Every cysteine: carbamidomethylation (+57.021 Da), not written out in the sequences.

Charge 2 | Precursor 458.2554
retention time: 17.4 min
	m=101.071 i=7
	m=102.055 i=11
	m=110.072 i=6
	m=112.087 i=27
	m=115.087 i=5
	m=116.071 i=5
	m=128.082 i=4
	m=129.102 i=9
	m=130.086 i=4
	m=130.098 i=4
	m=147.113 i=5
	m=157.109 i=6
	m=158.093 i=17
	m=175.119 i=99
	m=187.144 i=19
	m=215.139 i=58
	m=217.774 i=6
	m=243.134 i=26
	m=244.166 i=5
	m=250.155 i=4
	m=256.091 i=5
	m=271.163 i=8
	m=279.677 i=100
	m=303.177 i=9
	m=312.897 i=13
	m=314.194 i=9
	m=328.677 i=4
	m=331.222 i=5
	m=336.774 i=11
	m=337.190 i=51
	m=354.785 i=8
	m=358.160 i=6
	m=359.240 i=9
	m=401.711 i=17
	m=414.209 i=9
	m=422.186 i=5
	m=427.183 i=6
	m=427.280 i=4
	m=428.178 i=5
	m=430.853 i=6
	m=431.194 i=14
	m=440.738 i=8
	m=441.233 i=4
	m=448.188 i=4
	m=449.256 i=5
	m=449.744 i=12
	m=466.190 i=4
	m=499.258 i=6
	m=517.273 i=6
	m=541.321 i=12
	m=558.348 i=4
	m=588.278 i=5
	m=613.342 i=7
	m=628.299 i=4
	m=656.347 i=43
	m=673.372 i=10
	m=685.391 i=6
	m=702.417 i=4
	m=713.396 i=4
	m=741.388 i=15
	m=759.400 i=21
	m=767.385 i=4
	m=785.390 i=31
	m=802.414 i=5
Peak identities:
- y4^2, 279.68
- y1, 175.12
- a2, 215.14
- y5^2, 337.19
- y5-NH3, 656.35
- y6-NH3, 785.39
- Imm-R-NH3, 112.09
- b2, 243.13
- y6^2, 401.71
- y1-NH3, 158.09
- b6, 741.39
- parent-NH3^2, 449.74
- y4-NH3, 541.32
- Imm-E, 102.06
- y5, 673.37
- y2-NH3, 314.19
- y4-NH3^2, 271.16
- y1-H2O, 157.11
- b3, 358.16
- y6, 802.41
- y2, 331.22
- y5-NH3^2, 328.68
- a6, 713.40
- y3-NH3, 427.28
- y4, 558.35
Proposed sequence: LEDNIRR (98%)
Modified residues: none
Elemental formula: C37H66N14O13
Precursor error: +3.1 ppm
Protein match: Apolipoprotein L1 (APOL1, O14791)
Taxon: Homo sapiens
Neutral mass: 914.496 Da
Peptide ends: one end was not made by the enzyme
Residues the ladder does not order: N4-I5

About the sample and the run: The sample originates from Homo sapiens. The sample: material: HDL from plasma; clinical group: hemodialysis, non-diabetic. Digest: trypsin. Data acquired on Q Exactive.